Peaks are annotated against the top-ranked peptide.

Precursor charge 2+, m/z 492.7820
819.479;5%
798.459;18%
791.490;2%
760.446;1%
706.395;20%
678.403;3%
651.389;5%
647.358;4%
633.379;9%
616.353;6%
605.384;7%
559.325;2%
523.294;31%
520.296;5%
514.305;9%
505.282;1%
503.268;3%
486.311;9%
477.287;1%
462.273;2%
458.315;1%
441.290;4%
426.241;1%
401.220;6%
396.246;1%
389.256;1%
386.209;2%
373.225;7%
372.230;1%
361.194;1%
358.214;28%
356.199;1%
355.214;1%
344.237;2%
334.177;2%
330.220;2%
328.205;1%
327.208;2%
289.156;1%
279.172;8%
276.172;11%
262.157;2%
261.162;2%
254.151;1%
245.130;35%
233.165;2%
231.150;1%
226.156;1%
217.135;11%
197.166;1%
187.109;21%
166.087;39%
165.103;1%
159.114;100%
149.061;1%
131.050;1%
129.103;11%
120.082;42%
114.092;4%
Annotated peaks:
ion	m/z
a2	159.11
Imm-F	120.08
y1	166.09
int PF	245.13
y4	523.29
int PFI	358.21
b2	187.11
b6	706.40
y6	798.46
int FK	276.17
int PF-CO	217.14
int KPFI	486.31
y2	279.17
int FKP	373.23
y5	651.39
b7	819.48
int FKPF	520.30
a6	678.40
b3	334.18
y2-H2O	261.16
a7	791.49
b5	559.33
b4	462.27
y4-H2O	505.28
int KP	226.16
y3	426.24
Proposed sequence: SVFKPFIF
Posterior probability: 99%
Mods: none
Elemental formula: C52H73N9O10
Error: +1.4 ppm
Explained intensity: 81%
Neutral mass: 983.549 Da

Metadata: Organism of origin: Homo sapiens. Peptide fragmentation: HCD.